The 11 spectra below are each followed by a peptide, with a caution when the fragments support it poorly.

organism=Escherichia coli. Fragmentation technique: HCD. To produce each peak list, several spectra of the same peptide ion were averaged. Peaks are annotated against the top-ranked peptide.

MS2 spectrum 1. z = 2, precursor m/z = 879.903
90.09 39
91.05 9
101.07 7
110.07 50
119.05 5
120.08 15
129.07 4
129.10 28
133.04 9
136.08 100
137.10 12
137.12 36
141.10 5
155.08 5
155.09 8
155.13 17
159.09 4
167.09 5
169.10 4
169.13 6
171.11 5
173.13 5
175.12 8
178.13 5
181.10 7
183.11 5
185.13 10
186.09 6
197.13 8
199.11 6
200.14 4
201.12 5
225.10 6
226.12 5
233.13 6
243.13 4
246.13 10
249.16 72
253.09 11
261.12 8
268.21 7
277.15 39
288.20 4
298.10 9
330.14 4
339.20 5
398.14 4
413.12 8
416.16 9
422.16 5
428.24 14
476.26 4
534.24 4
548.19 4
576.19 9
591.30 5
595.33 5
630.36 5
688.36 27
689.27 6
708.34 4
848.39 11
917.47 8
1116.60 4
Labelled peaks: y(1)-H2O at 129.10, imm. H at 110.07, imm. C(cam) at 133.04, imm. Y at 136.08
Plausible peptides:
  LY[+57.0215]IYDH[+57.0215]C[+57.0215]PYC[+57.0215]LK - very low
  [+57.0215]-LY[+57.0215]IYDHC[+57.0215]PYC[+57.0215]LK - very low
  LY[+57.0215]IYD[+57.0215]HC[+57.0215]PYC[+57.0215]LK - very low

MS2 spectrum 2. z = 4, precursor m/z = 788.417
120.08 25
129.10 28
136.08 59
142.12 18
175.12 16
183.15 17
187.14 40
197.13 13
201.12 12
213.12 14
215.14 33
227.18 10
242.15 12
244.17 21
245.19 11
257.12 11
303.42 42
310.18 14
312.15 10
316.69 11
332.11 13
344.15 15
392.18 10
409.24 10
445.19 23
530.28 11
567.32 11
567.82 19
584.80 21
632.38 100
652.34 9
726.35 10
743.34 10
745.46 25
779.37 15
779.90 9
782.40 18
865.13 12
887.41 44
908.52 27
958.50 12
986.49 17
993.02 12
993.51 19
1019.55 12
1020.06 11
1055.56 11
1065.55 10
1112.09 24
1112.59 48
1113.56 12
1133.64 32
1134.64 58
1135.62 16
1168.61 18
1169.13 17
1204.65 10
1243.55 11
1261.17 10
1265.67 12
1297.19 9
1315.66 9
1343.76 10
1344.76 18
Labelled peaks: y(2) at 244.17, y(5) at 632.38, y(5)^2 at 316.69, y(6) at 745.46, y(7) at 908.52, y(10) at 1265.67, y(17)^2 at 1019.55, y(19)^2 at 1112.59, y(20)^2 at 1169.13, y(21)^2 at 1204.65, y(23)^2 at 1297.19, y(23)^3 at 865.13, b(2) at 215.14, b(4) at 445.19, b(7) at 743.34, b(11) at 1113.56, b(20)^2 at 1065.55, y(1)-H2O at 129.10, y(24)-H2O^2 at 1344.76, b(2)-H2O at 197.13, b(3)-H2O at 312.15, b(7)-NH3 at 726.35, a(2) at 187.14, internal-LS at 201.12, internal-ANA at 257.12, internal-TDD at 332.11, internal-DDL at 344.15, internal-DLY at 392.18, imm. Y at 136.08, y(17)^2 M+1 at 1020.06
Plausible peptides:
  LTDDLANAIN[+0.9840]ATLSKTELEDLYLPYKPK - fairly high
Mods: deamidation on N10

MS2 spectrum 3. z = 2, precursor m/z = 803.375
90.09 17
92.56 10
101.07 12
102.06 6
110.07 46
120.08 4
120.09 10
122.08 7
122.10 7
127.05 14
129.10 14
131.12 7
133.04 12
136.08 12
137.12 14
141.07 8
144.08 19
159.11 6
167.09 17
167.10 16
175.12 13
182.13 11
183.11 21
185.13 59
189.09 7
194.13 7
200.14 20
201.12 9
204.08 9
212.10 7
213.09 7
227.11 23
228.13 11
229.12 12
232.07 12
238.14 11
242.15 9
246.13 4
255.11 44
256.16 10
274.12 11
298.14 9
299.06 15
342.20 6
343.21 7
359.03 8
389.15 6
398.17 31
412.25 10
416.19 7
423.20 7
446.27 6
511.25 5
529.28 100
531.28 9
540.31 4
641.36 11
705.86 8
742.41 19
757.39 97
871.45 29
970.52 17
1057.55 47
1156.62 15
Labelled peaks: imm. Q at 101.07, imm. E at 102.06
Plausible peptides:
  [+100.0160]-MQVSVETTQGLGR[+100.0160] - low

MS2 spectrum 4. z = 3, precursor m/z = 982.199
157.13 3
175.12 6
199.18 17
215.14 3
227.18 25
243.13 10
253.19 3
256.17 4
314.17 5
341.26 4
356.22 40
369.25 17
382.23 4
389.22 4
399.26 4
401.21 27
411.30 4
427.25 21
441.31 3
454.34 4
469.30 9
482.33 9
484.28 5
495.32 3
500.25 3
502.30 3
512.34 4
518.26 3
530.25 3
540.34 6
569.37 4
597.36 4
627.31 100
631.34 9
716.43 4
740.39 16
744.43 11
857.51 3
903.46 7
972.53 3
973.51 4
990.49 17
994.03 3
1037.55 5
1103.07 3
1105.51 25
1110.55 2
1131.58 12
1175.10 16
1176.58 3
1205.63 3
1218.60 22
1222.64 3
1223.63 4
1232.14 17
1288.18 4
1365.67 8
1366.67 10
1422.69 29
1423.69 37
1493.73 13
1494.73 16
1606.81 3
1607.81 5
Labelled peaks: y(23)^2 at 1232.14, b(4) at 369.25, b(5) at 482.33, y(3)-H2O at 341.26, y(6)-NH3 at 569.37, y(23)-NH3^2 at 1223.63, a(2) at 157.13, a(5) at 454.34
Plausible peptides:
  LALAILSGMSAQ[+0.9840]QFVNAVEREEVGALVK - very low
  LALAILSGMSAQQ[+0.9840]FVNAVEREEVGALVK - very low
  LALAILSGMSAQQFVN[+0.9840]AVEREEVGALVK - very low

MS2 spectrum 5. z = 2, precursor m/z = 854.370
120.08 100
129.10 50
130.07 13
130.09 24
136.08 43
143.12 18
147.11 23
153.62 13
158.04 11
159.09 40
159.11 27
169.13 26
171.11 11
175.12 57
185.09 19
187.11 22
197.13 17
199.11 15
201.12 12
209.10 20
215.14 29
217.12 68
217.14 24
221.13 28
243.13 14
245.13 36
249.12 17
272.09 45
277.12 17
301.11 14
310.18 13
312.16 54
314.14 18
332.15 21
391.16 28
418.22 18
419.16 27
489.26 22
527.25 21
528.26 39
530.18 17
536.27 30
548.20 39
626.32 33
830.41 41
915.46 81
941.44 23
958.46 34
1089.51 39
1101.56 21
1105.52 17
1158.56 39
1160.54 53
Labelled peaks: y(1) at 175.12, y(3) at 418.22, y(4) at 489.26, y(5) at 626.32, y(7) at 830.41, y(8) at 958.46, y(9) at 1089.51, y(10) at 1160.54, b(1) at 158.04, b(2) at 272.09, b(3) at 419.16, b(4) at 548.20, y(8)-NH3 at 941.44, b(4)-H2O at 530.18, a(3) at 391.16, imm. F at 120.08, imm. W at 159.09
Plausible peptides:
  [+27.9949]-ENFEAMQGFHAGWR - high
Mods: formylation on the N-terminus | Organism: Escherichia coli

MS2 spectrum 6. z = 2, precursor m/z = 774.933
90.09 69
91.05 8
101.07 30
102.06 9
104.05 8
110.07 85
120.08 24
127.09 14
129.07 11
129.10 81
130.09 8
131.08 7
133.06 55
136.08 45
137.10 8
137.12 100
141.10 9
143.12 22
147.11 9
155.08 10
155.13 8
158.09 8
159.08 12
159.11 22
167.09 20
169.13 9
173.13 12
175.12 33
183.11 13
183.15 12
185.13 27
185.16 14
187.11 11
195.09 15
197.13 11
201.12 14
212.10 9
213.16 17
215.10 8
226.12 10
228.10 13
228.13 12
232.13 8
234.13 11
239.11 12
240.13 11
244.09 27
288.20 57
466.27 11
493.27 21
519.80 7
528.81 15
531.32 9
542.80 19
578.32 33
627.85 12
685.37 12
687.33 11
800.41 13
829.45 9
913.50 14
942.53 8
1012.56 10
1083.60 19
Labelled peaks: y(1) at 175.12, y(2) at 288.20, y(8) at 829.45, y(9) at 942.53, b(2) at 129.07, b(3) at 244.09, y(1)-NH3 at 158.09, a(2) at 101.07
Plausible peptides:
  GADK[+8.0142]QVIGQVAADLR - fairly high
Mods: a heavy SILAC label on K4 | Organism: Escherichia coli

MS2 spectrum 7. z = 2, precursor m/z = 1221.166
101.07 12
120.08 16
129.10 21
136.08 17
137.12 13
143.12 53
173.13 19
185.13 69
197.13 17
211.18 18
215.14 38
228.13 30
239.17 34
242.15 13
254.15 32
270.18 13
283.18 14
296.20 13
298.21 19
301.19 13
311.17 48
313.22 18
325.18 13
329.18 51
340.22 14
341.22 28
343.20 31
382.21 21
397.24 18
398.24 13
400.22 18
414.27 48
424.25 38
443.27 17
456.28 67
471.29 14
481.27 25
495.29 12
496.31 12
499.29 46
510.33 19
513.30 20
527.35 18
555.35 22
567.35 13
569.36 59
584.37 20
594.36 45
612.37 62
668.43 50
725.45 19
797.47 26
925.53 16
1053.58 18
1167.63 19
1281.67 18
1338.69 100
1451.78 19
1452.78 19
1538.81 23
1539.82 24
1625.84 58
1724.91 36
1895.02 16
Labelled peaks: b(6) at 555.35, b(7) at 612.37, b(8) at 725.45, b(5)-H2O at 424.25, b(7)-H2O at 594.36, a(2) at 143.12, a(6) at 527.35, a(7) at 584.37
Plausible peptides:
  AVITGLGIVSSIGNNQ[+0.9840]Q[+0.9840]EVLASLR - very low
  AVITGLGIVSSIGNN[+0.9840]Q[+0.9840]QEVLASLR - very low
  AVITGLGIVSSIGNN[+0.9840]QQ[+0.9840]EVLASLR - very low
  AVITGLGIVSSIGN[+0.9840]NQ[+0.9840]QEVLASLR - very low

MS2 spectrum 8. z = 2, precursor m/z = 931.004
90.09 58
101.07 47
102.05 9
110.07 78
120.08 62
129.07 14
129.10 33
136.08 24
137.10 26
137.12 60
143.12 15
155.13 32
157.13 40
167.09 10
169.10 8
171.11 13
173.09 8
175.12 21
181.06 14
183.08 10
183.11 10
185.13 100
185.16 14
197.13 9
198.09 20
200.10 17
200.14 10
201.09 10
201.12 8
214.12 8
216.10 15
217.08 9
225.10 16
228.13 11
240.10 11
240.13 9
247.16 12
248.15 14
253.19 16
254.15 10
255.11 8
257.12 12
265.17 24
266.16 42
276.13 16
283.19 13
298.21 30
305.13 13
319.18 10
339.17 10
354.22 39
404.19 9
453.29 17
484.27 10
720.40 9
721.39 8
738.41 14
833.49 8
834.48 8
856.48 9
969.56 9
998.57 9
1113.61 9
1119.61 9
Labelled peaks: b(2) at 185.13, b(3) at 298.21, y(1)-H2O at 129.10, b(7)-H2O at 738.41, a(2) at 157.13, imm. Q at 101.07, imm. F at 120.08
Plausible peptides:
  IAIVNM[+57.0215]GS[+57.0215]LFQQVAQK - low

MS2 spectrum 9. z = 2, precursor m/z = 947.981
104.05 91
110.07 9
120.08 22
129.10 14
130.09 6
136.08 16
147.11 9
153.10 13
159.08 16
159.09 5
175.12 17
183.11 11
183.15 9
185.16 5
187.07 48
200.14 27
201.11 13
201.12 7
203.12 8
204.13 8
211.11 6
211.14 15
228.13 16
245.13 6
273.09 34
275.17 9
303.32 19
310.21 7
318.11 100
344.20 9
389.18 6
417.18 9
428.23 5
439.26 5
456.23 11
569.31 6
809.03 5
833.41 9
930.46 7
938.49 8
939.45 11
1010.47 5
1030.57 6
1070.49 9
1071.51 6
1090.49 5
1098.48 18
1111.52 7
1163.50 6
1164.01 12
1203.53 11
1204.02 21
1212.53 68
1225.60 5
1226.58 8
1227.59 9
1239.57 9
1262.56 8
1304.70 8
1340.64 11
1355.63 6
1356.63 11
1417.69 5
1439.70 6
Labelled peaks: y(1) at 147.11, y(2) at 204.13, y(3) at 275.17, b(2) at 187.07, y(1)-H2O at 129.10, y(1)-NH3 at 130.09, a(2) at 159.08, imm. F at 120.08
Plausible peptides:
  DAGFQ[+0.9840]AFADKVLDAAVAGK - fairly high
Mods: deamidation on Q5 | Organism: Escherichia coli

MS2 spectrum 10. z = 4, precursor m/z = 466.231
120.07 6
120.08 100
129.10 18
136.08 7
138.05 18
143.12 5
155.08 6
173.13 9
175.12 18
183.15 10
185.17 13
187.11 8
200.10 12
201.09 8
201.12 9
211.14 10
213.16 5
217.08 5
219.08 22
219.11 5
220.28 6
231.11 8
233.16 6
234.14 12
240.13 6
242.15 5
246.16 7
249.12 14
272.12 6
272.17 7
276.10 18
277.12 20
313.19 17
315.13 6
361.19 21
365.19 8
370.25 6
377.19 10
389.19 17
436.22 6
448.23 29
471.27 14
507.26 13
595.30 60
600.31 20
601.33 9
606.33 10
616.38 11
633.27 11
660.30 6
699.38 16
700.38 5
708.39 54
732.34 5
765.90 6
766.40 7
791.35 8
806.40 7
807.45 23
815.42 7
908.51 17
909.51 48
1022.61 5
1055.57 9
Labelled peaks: y(1) at 175.12, y(2) at 246.16, y(3) at 377.19, y(4) at 448.23, y(5) at 595.30, y(6) at 708.39, y(7) at 807.45, y(8) at 908.51, y(9) at 1055.57, b(2) at 219.08, b(3) at 276.10, b(4) at 389.19, b(7) at 660.30, b(2)-CH4SO at 155.08, a(4) at 361.19, internal-TV-CO at 173.13, internal-IP-CO at 183.15, internal-VI-CO at 185.17, internal-TV at 201.12, internal-IP at 211.14, internal-VI at 213.16, internal-FA at 219.11, internal-FT-H2O at 231.11, internal-FT at 249.12, internal-PSS at 272.12, imm. F at 120.08
Plausible peptides:
  AM[+15.9949]GIPSSM[+15.9949]FTVIFAMAR - high
Mods: oxidation on M2 and oxidation on M8 | Organism: Escherichia coli

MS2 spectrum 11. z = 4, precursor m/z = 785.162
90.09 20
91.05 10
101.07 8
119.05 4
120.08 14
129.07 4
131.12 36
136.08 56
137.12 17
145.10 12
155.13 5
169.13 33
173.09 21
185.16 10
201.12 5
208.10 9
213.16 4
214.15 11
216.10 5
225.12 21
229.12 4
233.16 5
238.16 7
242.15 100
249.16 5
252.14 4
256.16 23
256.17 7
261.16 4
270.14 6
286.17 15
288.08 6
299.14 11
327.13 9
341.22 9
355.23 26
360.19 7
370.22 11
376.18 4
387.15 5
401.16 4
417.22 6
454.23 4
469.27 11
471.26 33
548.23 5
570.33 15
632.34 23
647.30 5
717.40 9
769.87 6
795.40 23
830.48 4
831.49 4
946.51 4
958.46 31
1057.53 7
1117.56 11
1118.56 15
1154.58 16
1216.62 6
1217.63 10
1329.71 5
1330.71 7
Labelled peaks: y(2) at 256.16, y(4) at 469.27, y(5) at 632.34, y(6) at 795.40, y(7) at 958.46, y(8) at 1057.53, y(9) at 1154.58, b(2) at 173.09, b(3) at 286.17, a(2) at 145.10, internal-PVY at 360.19, imm. Q at 101.07, imm. Y at 136.08
Plausible peptides:
  TALYTK[+8.0142]AEQQLDKDSAIVPVYYYVNAR[+10.0083] - fairly high
Mods: a heavy SILAC label on K6 and a heavy SILAC label on R27 | Organism: Escherichia coli